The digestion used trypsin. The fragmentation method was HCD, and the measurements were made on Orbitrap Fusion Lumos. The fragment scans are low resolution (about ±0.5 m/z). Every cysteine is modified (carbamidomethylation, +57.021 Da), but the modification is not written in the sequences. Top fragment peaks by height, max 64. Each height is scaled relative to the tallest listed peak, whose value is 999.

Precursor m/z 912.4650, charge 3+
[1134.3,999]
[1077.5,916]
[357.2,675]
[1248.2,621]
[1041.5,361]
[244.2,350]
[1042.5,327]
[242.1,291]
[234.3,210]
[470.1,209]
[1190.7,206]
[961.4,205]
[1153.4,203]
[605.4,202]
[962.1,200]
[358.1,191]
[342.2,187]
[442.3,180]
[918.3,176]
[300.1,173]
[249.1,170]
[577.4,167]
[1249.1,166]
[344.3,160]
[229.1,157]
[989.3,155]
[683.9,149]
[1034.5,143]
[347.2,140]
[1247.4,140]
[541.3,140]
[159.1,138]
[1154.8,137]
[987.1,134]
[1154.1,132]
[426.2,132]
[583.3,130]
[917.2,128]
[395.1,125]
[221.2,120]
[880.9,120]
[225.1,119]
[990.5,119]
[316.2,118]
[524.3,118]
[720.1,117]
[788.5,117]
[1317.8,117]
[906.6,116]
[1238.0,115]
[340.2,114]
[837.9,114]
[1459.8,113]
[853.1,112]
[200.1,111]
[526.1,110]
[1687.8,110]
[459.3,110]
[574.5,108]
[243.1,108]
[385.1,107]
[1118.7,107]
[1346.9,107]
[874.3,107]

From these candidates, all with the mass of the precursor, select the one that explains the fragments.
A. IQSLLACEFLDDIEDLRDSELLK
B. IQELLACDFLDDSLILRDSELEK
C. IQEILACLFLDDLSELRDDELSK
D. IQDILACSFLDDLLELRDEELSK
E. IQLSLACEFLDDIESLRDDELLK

Best fit: D
How many b and y ions match? 4 for A, 6 for B, 5 for C, 17 for D and 5 for E.

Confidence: near certain
Peak identities:
  234.3 y2
  347.2 y3
  605.4 y5
  1118.7 y9
  1459.8 y12
  1687.8 y14
  918.3 y15²⁺
  961.4 y16²⁺
  1041.5 y17²⁺
  1077.5 y18²⁺
  242.1 b2
  357.2 b3
  583.3 b5
  874.3 b15²⁺
  459.3 y4-NH3
  225.1 b2-NH3
  340.2 b3-NH3
  442.3 a4
  906.6 prec-H2O³⁺
  358.1 b3+i